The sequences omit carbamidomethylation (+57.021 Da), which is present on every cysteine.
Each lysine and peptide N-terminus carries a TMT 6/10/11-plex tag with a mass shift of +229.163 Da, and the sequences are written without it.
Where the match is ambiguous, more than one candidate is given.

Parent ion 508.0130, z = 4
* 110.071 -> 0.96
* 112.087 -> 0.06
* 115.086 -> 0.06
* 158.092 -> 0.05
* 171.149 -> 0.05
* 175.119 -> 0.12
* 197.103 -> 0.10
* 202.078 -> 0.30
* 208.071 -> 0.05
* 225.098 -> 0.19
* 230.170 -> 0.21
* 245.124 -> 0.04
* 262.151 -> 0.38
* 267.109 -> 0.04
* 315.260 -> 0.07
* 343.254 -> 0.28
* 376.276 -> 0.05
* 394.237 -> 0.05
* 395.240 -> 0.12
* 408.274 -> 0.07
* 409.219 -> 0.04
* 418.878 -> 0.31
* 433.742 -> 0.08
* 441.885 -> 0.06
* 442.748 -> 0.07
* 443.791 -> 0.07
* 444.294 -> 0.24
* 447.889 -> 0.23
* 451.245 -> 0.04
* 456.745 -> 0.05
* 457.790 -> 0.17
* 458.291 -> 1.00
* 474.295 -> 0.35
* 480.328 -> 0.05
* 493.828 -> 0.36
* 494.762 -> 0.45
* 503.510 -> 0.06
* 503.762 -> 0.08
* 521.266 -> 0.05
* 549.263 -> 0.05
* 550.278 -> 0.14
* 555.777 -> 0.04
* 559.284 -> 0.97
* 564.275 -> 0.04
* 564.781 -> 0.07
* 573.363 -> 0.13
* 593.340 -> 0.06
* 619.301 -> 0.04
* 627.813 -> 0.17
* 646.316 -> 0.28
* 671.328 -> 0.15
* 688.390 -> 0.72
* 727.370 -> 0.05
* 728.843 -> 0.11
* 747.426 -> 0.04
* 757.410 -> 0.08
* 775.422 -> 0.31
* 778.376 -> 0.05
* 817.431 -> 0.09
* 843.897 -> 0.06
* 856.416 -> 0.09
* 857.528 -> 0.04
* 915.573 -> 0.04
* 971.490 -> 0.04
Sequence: IMVN[Deamidated]SHESVRPTGESR - 99%
Formula: C81[13C]4H142N25[15N]O29S; Calculated monoisotopic mass: 2028.0261 Da; Precursor mass error: -1.6 ppm; Explained intensity: 70%; Bond coverage: 12 of 15; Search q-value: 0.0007; Residues whose order the peaks leave open: V9-R10, T12-E14
Fragment matches:
* 110.071 -> 0.96 (imm(H))
* 112.087 -> 0.06 (imm(R-NH3))
* 115.086 -> 0.06 (unknown)
* 158.092 -> 0.05 (y1-NH3)
* 171.149 -> 0.05 (unknown)
* 175.119 -> 0.12 (y1)
* 197.103 -> 0.10 (int. SH-CO)
* 202.078 -> 0.30 (unknown)
* 208.071 -> 0.05 (unknown)
* 225.098 -> 0.19 (int. SH)
* 230.170 -> 0.21 (tag ion)
* 245.124 -> 0.04 (y2-NH3)
* 262.151 -> 0.38 (y2)
* 267.109 -> 0.04 (int. HE)
* 315.260 -> 0.07 (a1)
* 343.254 -> 0.28 (b1)
* 376.276 -> 0.05 (unknown)
* 394.237 -> 0.05 (unknown)
* 395.240 -> 0.12 (unknown)
* 408.274 -> 0.07 (unknown)
* 409.219 -> 0.04 (unknown)
* 418.878 -> 0.31 (y11(3+))
* 433.742 -> 0.08 (unknown)
* 441.885 -> 0.06 (unknown)
* 442.748 -> 0.07 (unknown)
* 443.791 -> 0.07 (unknown)
* 444.294 -> 0.24 (unknown)
* 447.889 -> 0.23 (y12(3+))
* 451.245 -> 0.04 (y8(2+))
* 456.745 -> 0.05 (b6(2+))
* 457.790 -> 0.17 (unknown)
* 458.291 -> 1.00 (unknown)
* 474.295 -> 0.35 (b2)
* 480.328 -> 0.05 (unknown)
* 493.828 -> 0.36 (unknown)
* 494.762 -> 0.45 (y9(2+))
* 503.510 -> 0.06 (p-H2O(4+))
* 503.762 -> 0.08 (p-NH3(4+))
* 521.266 -> 0.05 (b7(2+))
* 549.263 -> 0.05 (y5)
* 550.278 -> 0.14 (y10-H2O(2+))
* 555.777 -> 0.04 (b8-H2O(2+))
* 559.284 -> 0.97 (y10(2+))
* 564.275 -> 0.04 (unknown)
* 564.781 -> 0.07 (b8(2+))
* 573.363 -> 0.13 (b3)
* 593.340 -> 0.06 (unknown)
* 619.301 -> 0.04 (y11-NH3(2+))
* 627.813 -> 0.17 (y11(2+))
* 646.316 -> 0.28 (y6)
* 671.328 -> 0.15 (y12(2+))
* 688.390 -> 0.72 (b4)
* 727.370 -> 0.05 (unknown)
* 728.843 -> 0.11 (y13(2+))
* 747.426 -> 0.04 (a5)
* 757.410 -> 0.08 (b5-H2O)
* 775.422 -> 0.31 (b5)
* 778.376 -> 0.05 (y14(2+))
* 817.431 -> 0.09 (unknown)
* 843.897 -> 0.06 (y15(2+))
* 856.416 -> 0.09 (unknown)
* 857.528 -> 0.04 (unknown)
* 915.573 -> 0.04 (unknown)
* 971.490 -> 0.04 (y9-NH3)

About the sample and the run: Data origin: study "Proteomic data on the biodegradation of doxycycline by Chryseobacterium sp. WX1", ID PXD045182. This one is from Chryseobacterium sp. P567. The sample: strain: WX1; material: cells; time: 24 h; medium: doxycycline degradation medium. Proteolytic enzyme: trypsin. Spectra were recorded on Orbitrap Exploris 480 using HCD fragmentation.